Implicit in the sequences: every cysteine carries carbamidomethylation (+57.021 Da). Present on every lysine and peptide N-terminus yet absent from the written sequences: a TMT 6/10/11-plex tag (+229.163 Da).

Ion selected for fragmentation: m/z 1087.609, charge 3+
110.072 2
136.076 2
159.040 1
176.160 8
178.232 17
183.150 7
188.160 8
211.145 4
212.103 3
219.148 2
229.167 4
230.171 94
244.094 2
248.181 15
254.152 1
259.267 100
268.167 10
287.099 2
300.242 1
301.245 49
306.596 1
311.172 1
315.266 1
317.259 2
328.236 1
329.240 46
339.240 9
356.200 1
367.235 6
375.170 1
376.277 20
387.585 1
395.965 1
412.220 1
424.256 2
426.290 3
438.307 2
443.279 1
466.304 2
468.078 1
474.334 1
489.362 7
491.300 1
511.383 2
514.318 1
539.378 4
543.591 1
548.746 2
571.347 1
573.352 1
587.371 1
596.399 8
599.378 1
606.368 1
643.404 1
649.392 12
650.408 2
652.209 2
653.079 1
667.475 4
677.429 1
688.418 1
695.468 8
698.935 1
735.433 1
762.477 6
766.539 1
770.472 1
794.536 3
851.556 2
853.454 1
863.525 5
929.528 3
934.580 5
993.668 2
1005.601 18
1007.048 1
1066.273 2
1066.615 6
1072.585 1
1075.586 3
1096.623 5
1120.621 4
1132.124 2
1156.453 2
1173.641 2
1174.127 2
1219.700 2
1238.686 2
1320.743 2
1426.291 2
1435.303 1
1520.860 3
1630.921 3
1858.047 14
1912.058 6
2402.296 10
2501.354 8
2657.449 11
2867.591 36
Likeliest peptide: VPLGVVGM[Oxidation]IYEARPNVTVDAATLCLK, confident, 99%
PTMs: oxidation on M8
Chemical formula: C140[13C]8H248N34[15N]2O41S2
Calculated mass: 3259.8078 Da
Explained intensity: 52%
Cleavages seen: 20 of 25
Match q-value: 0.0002
Protein: Gamma-glutamyl phosphate reductase (proA, P39821)
Explained peaks: 376.277 y1, 489.362 y2, 649.392 y3, 762.477 y4, 863.525 y5, 1005.601 y7, 1120.621 y8, 1219.700 y9, 1320.743 y10, 1858.047 y15, 929.528 y15 2+, 1075.586 y17 2+, 1132.124 y18 2+, 329.240 b1, 426.290 b2, 539.378 b3, 596.399 b4, 695.468 b5, 794.536 b6, 851.556 b7, 1630.921 b13, 301.245 a1, 511.383 a3, 667.475 a5, 766.539 a6, 1066.273 p-CH4SO 3+, 268.167 int. PLG, 311.172 int. PNV, 367.235 int. PLGV, 375.170 int. TLC, 412.220 int. PNVT, 466.304 int. PLGVV, 136.076 Imm-Y, 230.171 cleaved tag, 1066.615 p-CH4SO 3+ isotope

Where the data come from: organism=Bacillus subtilis PY79. Sample details: strain: PY79; material: mature spores; extract: high pH reversed-phase peptide fraction; fraction: 7. Proteins were proteolysed with trypsin. Spectrometer: Orbitrap Fusion.